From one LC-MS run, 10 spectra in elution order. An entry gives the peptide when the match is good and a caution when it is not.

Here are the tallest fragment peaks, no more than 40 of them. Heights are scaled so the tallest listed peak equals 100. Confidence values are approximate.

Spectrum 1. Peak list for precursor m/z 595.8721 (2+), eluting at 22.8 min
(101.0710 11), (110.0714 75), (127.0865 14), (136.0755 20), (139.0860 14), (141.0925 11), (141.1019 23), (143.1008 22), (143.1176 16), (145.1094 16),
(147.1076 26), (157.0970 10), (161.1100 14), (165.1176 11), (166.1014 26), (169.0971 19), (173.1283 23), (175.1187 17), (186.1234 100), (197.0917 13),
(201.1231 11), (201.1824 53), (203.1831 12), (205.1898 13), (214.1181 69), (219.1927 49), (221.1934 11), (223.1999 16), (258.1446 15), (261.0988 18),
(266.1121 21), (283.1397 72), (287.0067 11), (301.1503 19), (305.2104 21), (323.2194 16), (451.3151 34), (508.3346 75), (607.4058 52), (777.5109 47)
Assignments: 451.3151 y1 +K[+304.2054] | 508.3346 y2 +G | 607.4058 y3 +V | 777.5109 y5 +GI | 214.1181 b2 +NV | 301.1503 b3 +S | 197.0917 b2-17 | 283.1397 b3-18 | 186.1234 a2 | 157.0970 int VG | 173.1283 int SI-28 | 201.1231 int SI | 258.1446 int SIG | 305.2104 cleaved tag
Call: NVSIGIVGK[+304.2054]
P(correct): 99%

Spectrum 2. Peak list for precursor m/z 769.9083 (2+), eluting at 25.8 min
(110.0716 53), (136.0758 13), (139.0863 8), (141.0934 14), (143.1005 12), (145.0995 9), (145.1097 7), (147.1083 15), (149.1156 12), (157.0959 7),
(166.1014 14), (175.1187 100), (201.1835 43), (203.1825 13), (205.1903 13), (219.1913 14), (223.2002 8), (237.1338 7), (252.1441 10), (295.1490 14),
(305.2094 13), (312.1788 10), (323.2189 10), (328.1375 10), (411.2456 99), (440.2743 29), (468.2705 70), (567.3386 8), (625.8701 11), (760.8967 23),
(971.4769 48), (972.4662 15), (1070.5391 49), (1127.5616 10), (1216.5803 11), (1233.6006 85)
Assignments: 175.1187 y1 +R | 312.1788 y2 +H | 411.2456 y3 +V | 971.4769 y9 | 1070.5391 y10 +V | 468.2705 b1 +[+304.2054]-Y | 567.3386 b2 +V | 1127.5616 b8 | 295.1490 y2-17 | 440.2743 a1 | 760.8967 precursor-17^2 | 157.0959 int VG | 237.1338 int VH | 110.0716 imm. H | 136.0758 imm. Y | 305.2094 cleaved tag
Call: [+304.2054]-YVGSMVADVHR isolated at M+1
P(correct): 98%

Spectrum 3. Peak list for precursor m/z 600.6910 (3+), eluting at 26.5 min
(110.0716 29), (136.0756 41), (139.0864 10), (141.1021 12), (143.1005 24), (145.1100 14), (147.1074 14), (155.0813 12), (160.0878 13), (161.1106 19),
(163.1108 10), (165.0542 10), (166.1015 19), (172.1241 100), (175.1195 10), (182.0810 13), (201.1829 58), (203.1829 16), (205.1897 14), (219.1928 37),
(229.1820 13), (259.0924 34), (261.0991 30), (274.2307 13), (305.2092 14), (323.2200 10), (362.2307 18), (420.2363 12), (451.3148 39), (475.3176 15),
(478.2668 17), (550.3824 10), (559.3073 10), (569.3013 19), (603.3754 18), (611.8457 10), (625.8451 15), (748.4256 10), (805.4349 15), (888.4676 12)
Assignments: 451.3148 y1 +K[+304.2054] | 550.3824 y2 +V | 420.2363 b1 +[+304.2054]-D | 569.3013 b7^2 | 625.8451 b8^2 +L | 559.3073 b2-17 | 305.2092 cleaved tag
Call: [+304.2054]-DRPFFP[+15.9949]GLVK[+304.2054]
P(correct): 35%
Other possibilities: anything else 65%

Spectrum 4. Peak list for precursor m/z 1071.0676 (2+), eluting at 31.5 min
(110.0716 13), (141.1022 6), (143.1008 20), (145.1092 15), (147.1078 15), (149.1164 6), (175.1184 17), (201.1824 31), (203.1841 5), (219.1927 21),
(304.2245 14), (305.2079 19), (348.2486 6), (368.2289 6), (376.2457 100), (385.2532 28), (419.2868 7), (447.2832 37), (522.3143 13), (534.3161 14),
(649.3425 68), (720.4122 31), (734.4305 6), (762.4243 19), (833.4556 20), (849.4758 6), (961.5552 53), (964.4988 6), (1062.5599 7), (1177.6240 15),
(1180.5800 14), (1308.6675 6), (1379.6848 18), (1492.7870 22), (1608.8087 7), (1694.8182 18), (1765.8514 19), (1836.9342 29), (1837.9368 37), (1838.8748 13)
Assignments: 175.1184 y1 +R | 385.2532 y3 +PI | 522.3143 y4 +H | 720.4122 y6 +PT | 376.2457 b1 +[+304.2054]-A | 447.2832 b2 +A | 534.3161 b3 +S | 649.3425 b4 +D | 762.4243 b5 +I | 833.4556 b6 +A | 964.4988 b7 +M | 368.2289 y3-17 | 348.2486 a1 | 419.2868 a2 | 734.4305 a5 | 110.0716 imm. H | 305.2079 cleaved tag
Call: [+304.2054]-AASDIAMTELP[+15.9949]PTHPIR isolated at M+1
P(correct): 85%
Other possibilities: [+304.2054]-AASDIAM[+15.9949]TELPPTHPIR isolated at M+1 10%; [+304.2054]-AASDIAMTELPP[+15.9949]THPIR isolated at M+1 5%
These differ only in where the modification sits.

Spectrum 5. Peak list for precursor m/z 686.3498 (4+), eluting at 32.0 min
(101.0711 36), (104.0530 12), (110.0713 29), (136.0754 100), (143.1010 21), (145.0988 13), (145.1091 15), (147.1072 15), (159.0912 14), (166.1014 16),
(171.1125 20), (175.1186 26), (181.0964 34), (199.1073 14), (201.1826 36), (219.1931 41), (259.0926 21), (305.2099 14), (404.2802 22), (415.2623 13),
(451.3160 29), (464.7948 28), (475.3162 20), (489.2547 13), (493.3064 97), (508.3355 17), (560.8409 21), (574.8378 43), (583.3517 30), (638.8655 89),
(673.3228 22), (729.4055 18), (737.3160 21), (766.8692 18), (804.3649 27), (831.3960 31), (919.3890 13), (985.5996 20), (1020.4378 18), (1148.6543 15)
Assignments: 175.1186 y1 +R | 737.3160 y6 | 415.2623 b5^2 | 464.7948 b6^2 +V | 985.5996 b7 +G | 493.3064 b7^2 | 1148.6543 b8 +Y | 574.8378 b8^2 | 638.8655 b9^2 +Q | 673.3228 y6-64 | 804.3649 y7-64 | 919.3890 y8-64 | 1020.4378 y9-64 | 729.4055 b11-17^2 | 171.1125 int AV | 181.0964 int PT-18 | 199.1073 int PT | 101.0711 imm. Q | 104.0530 imm. M | 136.0754 imm. Y | 305.2099 cleaved tag
Call: [+304.2054]-RIPSAVGYQPTLATDMGTM[+15.9949]QER
P(correct): 75%
Other possibilities: [+304.2054]-RIPSAVGYQPTLATDM[+15.9949]GTMQER 10%; anything else 15%
These differ only in where the modification sits.

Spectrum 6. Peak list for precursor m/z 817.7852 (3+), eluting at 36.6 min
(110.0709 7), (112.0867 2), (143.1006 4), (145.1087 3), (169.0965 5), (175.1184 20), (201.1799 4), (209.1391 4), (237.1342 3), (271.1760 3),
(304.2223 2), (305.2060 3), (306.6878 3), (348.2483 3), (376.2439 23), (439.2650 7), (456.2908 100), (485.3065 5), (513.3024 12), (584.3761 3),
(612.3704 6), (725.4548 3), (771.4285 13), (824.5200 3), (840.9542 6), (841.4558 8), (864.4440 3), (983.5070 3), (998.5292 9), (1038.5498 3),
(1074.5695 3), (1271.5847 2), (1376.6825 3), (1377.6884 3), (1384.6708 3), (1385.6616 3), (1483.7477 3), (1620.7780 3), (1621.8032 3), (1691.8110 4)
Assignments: 175.1184 y1 +R | 456.2908 y4 +PAL | 771.4285 y7 +SID | 983.5070 y9 +PN[+0.9840] | 1038.5498 y19^2 | 376.2439 b1 +[+304.2054]-A | 513.3024 b2 +H | 612.3704 b3 +V | 306.6878 b3^2 | 725.4548 b4 +I | 824.5200 b5 +V | 840.9542 b13^2 | 998.5292 b16^2 +SID | 271.1760 y2-17 | 439.2650 y4-17 | 348.2483 a1 | 485.3065 a2 | 584.3761 a3 | 169.0965 int PA | 209.1391 int HV-28 | 237.1342 int HV | 110.0709 imm. H | 112.0867 imm. R-17 | 841.4558 b13^2 isotope
Call: [+304.2054]-AHVIVMAATNRPN[+0.9840]SIDPALR
P(correct): 90%

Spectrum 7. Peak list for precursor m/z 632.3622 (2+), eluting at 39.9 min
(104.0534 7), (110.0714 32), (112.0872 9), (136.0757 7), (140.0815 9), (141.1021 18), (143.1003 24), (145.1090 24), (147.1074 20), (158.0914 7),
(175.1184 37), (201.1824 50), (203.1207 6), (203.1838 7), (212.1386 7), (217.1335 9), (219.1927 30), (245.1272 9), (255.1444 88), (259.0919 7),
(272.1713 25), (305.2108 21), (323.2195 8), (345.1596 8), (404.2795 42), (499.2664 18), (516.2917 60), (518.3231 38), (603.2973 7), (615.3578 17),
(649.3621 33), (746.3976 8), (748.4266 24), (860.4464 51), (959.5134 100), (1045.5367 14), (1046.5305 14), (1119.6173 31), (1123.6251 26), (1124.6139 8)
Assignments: 175.1184 y1 +R | 272.1713 y2 +P | 516.2917 y4 +PF | 615.3578 y5 +V | 746.3976 y6 +M | 860.4464 y7 +N | 404.2795 b1 +[+304.2054]-V | 518.3231 b2 +N | 649.3621 b3 +M | 748.4266 b4 +V | 158.0914 y1-17 | 255.1444 y2-17 | 499.2664 y4-17 | 217.1335 int PF-28 | 245.1272 int PF | 345.1596 int NMV | 104.0534 imm. M | 112.0872 imm. R-17 | 305.2108 cleaved tag
Call: [+304.2054]-VNMVPFPR
P(correct): 99%

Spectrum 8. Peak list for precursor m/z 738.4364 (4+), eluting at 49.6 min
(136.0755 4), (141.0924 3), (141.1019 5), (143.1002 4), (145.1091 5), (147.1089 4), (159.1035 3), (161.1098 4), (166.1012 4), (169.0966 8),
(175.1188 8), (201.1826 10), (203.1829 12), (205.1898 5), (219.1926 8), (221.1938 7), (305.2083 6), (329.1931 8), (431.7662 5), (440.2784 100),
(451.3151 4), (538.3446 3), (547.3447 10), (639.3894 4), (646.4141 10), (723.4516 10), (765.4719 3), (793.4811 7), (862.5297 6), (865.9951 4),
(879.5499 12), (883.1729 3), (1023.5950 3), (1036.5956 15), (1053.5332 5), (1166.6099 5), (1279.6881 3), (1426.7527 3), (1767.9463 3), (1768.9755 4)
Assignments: 175.1188 y1 +R | 329.1931 y3 +PG | 879.5499 y8 | 440.2784 y8^2 | 547.3447 b2 +[+304.2054]-KN | 646.4141 b3 +V | 793.4811 b4 +F | 865.9951 b13^2 | 1036.5956 b16^2 +IID | 765.4719 y7-17 | 862.5297 y8-17 | 431.7662 y8-17^2 | 141.1019 int PA-28 | 169.0966 int PA
Call: [+304.2054]-KNVFIIGATNRPDIIDPAILRPGR
P(correct): 55%
Other possibilities: K[+304.2054]NVFIIGATNRPDIIDPAILRPGR 30%
These differ only in where the modification sits.

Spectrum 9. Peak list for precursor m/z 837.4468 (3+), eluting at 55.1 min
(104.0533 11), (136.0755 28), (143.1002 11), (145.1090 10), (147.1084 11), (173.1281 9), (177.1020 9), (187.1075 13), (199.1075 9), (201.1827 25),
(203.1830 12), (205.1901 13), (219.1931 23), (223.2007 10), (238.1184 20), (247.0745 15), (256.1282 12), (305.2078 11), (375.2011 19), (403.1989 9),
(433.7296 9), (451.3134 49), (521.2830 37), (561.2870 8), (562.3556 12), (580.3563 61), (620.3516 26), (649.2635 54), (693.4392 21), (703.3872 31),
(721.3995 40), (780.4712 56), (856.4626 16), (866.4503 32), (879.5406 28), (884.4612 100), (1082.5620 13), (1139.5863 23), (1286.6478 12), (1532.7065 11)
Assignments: 451.3134 y1 +K[+304.2054] | 879.5406 y5 | 521.2830 b2 +[+304.2054]-TD | 1082.5620 b7 | 1139.5863 b8 +G | 1286.6478 b9 +F | 1532.7065 b11 +MD | 104.0533 imm. M | 136.0755 imm. Y | 305.2078 cleaved tag
Call: [+304.2054]-TDITYP[+15.9949]AGFMDVISIDK[+304.2054]
P(correct): 35%
Other possibilities: anything else 65%

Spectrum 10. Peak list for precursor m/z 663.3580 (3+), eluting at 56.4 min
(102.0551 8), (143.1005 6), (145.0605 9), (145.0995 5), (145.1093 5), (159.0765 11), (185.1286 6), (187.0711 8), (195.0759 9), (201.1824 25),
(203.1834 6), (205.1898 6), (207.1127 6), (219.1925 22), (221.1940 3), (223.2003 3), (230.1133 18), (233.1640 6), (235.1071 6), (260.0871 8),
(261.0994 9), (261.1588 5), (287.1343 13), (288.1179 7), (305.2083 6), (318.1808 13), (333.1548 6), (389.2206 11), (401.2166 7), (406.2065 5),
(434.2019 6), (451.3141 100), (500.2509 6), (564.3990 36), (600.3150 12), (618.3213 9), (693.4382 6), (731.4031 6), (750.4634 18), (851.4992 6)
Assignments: 451.3141 y1 +K[+304.2054] | 564.3990 y2 +I | 693.4382 y3 +E | 750.4634 y4 +G | 851.4992 y5 +T | 230.1133 b2 +TQ | 287.1343 b3 +G | 434.2019 b4 +F | 618.3213 b6 +LA | 731.4031 b7 +L | 600.3150 b6-18 | 406.2065 a4 | 145.0605 int SG | 159.0765 int TG | 185.1286 int LA | 187.0711 int GE | 207.1127 int FS-28 | 233.1640 int FL-28 | 235.1071 int FS | 260.0871 int SGD | 261.1588 int FL | 288.1179 int TGE | 318.1808 int GFL | 333.1548 int QGF | 102.0551 imm. E | 305.2083 cleaved tag
Call: TQGFLALFSGDTGEIK[+304.2054]
P(correct): 99%

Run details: Enzyme: trypsin. MS used: Q Exactive.